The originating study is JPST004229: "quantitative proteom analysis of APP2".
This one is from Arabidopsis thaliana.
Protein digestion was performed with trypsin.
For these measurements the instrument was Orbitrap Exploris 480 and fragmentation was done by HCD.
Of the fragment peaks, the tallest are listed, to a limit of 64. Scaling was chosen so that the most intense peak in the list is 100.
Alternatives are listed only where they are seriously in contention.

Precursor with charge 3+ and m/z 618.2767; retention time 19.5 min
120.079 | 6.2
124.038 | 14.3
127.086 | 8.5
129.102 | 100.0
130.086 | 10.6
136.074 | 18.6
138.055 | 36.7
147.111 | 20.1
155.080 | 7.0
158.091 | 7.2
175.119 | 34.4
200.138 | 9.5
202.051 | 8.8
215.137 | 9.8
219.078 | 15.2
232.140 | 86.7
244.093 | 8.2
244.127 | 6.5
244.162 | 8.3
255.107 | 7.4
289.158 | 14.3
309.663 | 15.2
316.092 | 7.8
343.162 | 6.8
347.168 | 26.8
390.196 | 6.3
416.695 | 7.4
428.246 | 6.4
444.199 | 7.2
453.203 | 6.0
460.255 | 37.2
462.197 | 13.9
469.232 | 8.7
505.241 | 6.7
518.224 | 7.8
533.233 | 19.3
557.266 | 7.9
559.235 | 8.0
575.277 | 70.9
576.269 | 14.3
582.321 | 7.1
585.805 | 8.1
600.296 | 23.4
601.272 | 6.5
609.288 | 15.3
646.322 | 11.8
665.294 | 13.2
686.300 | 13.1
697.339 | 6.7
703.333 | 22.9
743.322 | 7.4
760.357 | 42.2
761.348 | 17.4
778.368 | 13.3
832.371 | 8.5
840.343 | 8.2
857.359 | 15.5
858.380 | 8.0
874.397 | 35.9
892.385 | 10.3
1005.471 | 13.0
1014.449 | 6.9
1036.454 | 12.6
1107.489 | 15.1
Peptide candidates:
1. AM[Oxidation]KDAIEGM[Oxidation]NGQDLDGR | 99%
Mods: oxidation on M2 and oxidation on M9; Molecular formula: C72H121N23O30S2; Intensity explained: 51%; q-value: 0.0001; Precursor neutral mass: 1851.808 Da
Identified fragments: y1 175.119, y2 232.140, y3 347.168, y4 460.255, y5 575.277, y6 703.333, y7 760.357, y8 874.397, b2 219.078, b4 462.197, b5 533.233, b6 646.322, b8 832.371, b8(2+) 416.695, y1-NH3 158.091, y5-H2O 557.266, y6-NH3 686.300, y6-H2O(2+) 343.162, y7-NH3 743.322, y8-NH3 857.359, y10-CH4SO 1014.449, b2-CH4SO 155.080, b6-CH4SO 582.321, a5 505.241, internal-QD 244.093, internal-KD 244.127, internal-KDAI 428.246